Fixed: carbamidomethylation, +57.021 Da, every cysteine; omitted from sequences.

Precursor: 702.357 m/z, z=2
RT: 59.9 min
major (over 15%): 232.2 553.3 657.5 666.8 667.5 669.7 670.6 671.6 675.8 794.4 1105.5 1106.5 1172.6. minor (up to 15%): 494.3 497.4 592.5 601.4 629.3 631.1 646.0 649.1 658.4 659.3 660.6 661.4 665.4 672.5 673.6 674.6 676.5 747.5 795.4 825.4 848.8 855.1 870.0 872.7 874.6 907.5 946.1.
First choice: LWVMHGAVMFGR
Match confidence: strong
Calculated monoisotopic mass: 1402.7002 Da | Explained intensity: 14% | Cleavages seen: 4 of 11 | Protein match: Solute carrier family 45 member 4 (SLC45A4, E1BGZ7) | Organism: Bos taurus | Observed mass: 1402.699 Da | Order taken from the database: W2-M4, G6-F10, G11-R12
Fragment matches: {"y2": 232.2, "y11^2+": 646.0, "b5": 667.5, "y8": 874.6, "b10": 1172.6}

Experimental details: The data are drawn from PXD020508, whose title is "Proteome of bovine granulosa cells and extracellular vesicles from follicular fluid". Source species: Bos taurus. Ultracentrifugation-isolated follicular fluid EVs and granulosa cells; 80 µg protein SDS-PAGE into 10 slices, DTT/iodoacetamide, in-gel trypsin digestion; nanoLC C18 (50 cm), LTQ Orbitrap Velos, positive DDA top-20 CID. The sample: material: follicular fluid extracellular vesicles; setting: small antral follicles 3-6 mm; extract: SDS-PAGE 10 bands, in-gel trypsin digest. Peptides were produced with trypsin as the protease. The peptides were measured on LTQ Orbitrap Velos. Fragment masses are of low resolution, good to about 0.5 m/z.